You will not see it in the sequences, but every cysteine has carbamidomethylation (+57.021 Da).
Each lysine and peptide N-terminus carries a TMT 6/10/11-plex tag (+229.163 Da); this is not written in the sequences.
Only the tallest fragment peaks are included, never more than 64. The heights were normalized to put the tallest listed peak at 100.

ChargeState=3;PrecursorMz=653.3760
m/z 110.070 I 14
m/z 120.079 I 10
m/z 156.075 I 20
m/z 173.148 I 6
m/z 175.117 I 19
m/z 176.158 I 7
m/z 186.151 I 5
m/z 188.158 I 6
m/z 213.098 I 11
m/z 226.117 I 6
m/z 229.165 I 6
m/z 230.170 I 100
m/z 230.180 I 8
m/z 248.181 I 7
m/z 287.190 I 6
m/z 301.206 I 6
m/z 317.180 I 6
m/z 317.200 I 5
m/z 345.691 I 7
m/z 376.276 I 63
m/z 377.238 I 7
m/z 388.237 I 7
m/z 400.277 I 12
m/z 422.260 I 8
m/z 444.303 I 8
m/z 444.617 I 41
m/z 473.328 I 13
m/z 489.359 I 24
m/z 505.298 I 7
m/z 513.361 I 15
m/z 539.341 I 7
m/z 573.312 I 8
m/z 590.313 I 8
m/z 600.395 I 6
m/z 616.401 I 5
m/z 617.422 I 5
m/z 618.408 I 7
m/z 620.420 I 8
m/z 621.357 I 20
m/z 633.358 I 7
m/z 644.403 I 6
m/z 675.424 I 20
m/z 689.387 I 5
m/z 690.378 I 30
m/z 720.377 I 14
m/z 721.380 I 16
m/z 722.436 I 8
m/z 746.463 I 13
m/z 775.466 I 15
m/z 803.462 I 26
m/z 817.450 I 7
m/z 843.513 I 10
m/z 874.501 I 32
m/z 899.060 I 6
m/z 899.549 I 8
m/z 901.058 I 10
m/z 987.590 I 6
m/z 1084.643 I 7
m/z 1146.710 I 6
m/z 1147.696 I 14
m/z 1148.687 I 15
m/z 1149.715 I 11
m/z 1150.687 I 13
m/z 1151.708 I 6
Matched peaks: 376.276: y1 | 489.359: y2 | 618.408: y3 | 675.424: y4 | 746.463: y5 | 843.513: y6 | 422.260: y6 2+ | 377.238: b1 | 505.298: b2 | 633.358: b3 | 690.378: b4 | 803.462: b5 | 874.501: b6 | 600.395: y3-H2O | 775.466: a5 | 226.117: int. GPA | 120.079: immonium F | 230.170: cleaved tag
Call: FQQGIAPSGPAGELK (very high, 99%)
PTMs: only the fixed ones | Molecular formula: C83[13C]8H146N20[15N]2O25 | Monoisotopic mass: 1957.1039 Da | Error: +1.2 ppm | Bond coverage: 12 of 14 | Source protein: Nucleobindin-2 (Nucb2, Q9JI85) | Residues: 401-415 | Species: Rattus norvegicus | Precursor neutral mass: 1957.106 Da | Order not fixed by the main ion series: P7-G9

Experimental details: The material is from Rattus norvegicus. The sample: strain: INS-1E; material: cell lysate; medium: Krebs-Ringer bicarbonate HEPES buffer; multiplexed conditions: high glucose 16.7 mM and low glucose 2.5 mM at 5, 30 and 60 min. The proteins had been digested by trypsin. MS used: LTQ Orbitrap Elite.